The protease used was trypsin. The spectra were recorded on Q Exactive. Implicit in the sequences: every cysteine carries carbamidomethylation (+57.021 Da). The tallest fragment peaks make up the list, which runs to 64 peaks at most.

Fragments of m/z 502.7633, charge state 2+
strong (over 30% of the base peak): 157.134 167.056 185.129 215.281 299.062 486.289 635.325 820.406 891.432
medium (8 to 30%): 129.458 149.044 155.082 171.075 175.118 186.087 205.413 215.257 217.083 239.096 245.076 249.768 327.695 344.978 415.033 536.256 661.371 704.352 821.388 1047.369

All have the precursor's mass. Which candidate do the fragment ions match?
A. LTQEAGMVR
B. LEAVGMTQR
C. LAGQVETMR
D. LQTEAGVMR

Chosen: C (LAGQVETMR). b and y ions with a match: 2 for A, 2 for B, 6 for C and 2 for D.

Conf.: high, 99%
Assigned peaks: 157.134 a2, 175.118 y1, 185.129 b2, 536.256 y4, 635.325 y5, 820.406 y7, 891.432 y8